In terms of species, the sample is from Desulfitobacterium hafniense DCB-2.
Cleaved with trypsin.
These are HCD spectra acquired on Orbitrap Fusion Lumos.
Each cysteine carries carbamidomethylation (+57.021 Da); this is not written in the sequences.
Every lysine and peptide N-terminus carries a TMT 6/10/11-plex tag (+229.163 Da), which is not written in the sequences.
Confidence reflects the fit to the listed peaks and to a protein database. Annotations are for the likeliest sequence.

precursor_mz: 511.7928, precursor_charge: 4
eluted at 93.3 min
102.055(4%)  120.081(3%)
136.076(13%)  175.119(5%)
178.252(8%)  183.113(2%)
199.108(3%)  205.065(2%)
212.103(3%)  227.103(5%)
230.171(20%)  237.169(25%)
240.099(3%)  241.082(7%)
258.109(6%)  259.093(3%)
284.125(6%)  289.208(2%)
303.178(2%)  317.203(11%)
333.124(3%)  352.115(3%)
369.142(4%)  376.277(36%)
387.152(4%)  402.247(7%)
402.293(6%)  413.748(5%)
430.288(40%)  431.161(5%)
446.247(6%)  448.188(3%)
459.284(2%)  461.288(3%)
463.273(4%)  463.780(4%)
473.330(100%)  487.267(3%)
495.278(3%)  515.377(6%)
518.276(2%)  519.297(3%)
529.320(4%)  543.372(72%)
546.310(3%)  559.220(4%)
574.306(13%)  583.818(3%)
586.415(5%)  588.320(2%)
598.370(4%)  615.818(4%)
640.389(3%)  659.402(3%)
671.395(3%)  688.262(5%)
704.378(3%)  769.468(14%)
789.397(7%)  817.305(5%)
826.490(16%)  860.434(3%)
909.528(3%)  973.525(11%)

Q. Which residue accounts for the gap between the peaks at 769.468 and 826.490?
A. Taking the difference yields 57.022, in agreement with glycine (G), residue mass 57.021.

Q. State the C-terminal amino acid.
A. Lysine (K).

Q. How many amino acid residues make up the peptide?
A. Its length is 14 residues.

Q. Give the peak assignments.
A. 376.28 is y1 +K; 473.33 is y2 +P; 237.17 is y2++; 586.42 is y3 +L; 317.20 is b1 +S; 430.29 is b2 +L; 543.37 is b3 +L; 769.47 is b5 +PE; 826.49 is b6 +G; 973.53 is b7 +M[Oxidation]; 909.53 is b7-CH4SO; 289.21 is a1; 402.29 is a2; 515.38 is a3; 199.11 is PE-CO internal; 205.07 is GM[Oxidation] internal; 227.10 is PE internal; 240.10 is QE-H2O internal; 241.08 is EE-H2O internal; 258.11 is QE internal; 259.09 is EE internal; 284.13 is PEG internal; 333.12 is GM[Oxidation]Q internal; 369.14 is QEE-H2O internal; 387.15 is QEE internal; 431.16 is PEGM[Oxidation] internal; 559.22 is PEGM[Oxidation]Q internal; 688.26 is PEGM[Oxidation]QE internal; 102.06 is E immonium; 230.17 is cleaved tag

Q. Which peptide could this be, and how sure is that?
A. {"SLLPEGM[Oxidation]QEEVLPK": "high"}

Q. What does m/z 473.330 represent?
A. That's y2 at m/z 473.330, in other words the last 2 residues (PK), charge 1+.

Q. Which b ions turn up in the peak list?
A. b1, b2, b3, b5, b6 and b7.

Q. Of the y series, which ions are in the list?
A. y1, y2 and y3.

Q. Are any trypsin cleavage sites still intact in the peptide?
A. It has none.